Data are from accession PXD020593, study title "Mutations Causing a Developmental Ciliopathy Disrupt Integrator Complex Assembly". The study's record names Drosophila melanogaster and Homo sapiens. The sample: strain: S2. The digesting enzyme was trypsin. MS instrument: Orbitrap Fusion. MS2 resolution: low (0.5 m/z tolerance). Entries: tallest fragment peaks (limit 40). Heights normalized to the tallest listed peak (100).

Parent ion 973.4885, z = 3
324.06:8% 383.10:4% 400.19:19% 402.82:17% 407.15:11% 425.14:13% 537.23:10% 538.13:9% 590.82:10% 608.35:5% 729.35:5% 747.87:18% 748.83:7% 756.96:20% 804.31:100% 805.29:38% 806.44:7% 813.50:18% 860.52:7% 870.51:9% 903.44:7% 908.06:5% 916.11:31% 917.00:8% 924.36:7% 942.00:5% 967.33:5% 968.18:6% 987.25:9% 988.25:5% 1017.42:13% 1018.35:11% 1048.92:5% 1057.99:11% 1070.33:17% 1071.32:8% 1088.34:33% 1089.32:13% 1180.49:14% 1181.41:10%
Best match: SGGGSASSHSTATPPETIIYNVPVAHPQR - 90%
Modified residues: none
Chemical formula: C125H196N38O43
Backbone bonds with an ion: 11 of 28
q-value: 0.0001
From protein: Smrter, isoform G (Smr, M9PGZ8)
Protein's organism: Drosophila melanogaster
Residues whose order the peaks leave open: S1-A12, P14-T17, P23-V24, P27-R29
Peak annotations:
383.10: y3-NH3
400.19: y3
402.82: y7^2+
537.23: y4
590.82: y10^2+
608.35: y5
747.87: b17-H2O^2+
756.96: b17^2+
804.31: y7
805.29: y7 13C
813.50: b18^2+
903.44: y8
916.11: y16^2+
967.33: prec-H2O^3+
987.25: b12
988.25: b12 13C
1017.42: y9
1048.92: b22-H2O^2+
1057.99: b22^2+
1070.33: b13-H2O
1071.32: b13-H2O 13C
1088.34: b13
1089.32: b13 13C
1180.49: y10
1181.41: y10 13C